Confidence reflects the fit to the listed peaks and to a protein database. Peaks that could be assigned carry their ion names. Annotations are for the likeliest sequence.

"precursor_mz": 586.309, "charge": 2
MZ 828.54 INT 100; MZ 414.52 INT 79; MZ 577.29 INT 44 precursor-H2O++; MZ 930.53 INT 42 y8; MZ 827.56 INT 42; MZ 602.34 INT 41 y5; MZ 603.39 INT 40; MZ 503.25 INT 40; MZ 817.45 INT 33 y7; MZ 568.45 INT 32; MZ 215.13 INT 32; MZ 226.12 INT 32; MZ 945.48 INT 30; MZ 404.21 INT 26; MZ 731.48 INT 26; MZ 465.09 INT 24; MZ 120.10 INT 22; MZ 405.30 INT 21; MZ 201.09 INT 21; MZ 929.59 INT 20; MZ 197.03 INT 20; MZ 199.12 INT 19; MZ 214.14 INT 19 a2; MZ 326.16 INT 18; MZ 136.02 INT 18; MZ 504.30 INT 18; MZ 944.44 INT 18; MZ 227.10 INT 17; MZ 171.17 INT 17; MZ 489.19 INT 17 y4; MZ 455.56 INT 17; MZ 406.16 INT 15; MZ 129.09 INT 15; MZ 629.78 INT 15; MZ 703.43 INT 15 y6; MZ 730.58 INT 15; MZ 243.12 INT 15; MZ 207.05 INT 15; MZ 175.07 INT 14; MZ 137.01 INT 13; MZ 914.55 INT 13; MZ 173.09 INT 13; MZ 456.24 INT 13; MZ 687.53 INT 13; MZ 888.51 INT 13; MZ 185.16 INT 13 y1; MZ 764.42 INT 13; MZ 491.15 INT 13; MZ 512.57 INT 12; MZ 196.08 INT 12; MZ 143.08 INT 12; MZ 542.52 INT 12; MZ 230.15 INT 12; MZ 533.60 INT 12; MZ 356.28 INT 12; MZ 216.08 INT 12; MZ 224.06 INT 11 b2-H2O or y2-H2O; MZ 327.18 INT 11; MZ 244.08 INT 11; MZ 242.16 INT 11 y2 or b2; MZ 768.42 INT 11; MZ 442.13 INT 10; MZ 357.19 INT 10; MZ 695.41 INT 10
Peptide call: QLINTLC(cam)SGR(+10)
Conf.: 90%
PTMs: carbamidomethylation on C7 and a heavy SILAC label on R10
Elemental formula: C41[13C]6H84N12[15N]4O16S
Bond coverage: 6 of 9
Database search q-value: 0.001
Protein match: Fanconi anemia group I protein (FANCI, Q9NVI1)
Protein positions: 159-168
Taxon: Homo sapiens
Neutral mass: 1170.603 Da
Order not fixed by the main ion series: Q1-L2, C7-G9

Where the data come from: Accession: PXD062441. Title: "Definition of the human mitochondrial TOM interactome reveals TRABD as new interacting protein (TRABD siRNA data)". Biological source: Homo sapiens. The sample: strain: HEK293 Flp-In T-REx; material: whole cell lysate; medium: SILAC DMEM high glucose with 10% dialyzed FBS; time: 72 h after siRNA transfection; silac mix: TRABD siRNA versus non-targeting siRNA. The peptides result from digestion with trypsin. Setup: Orbitrap Ascend, HCD. The fragment scans are low resolution (about ±0.5 m/z).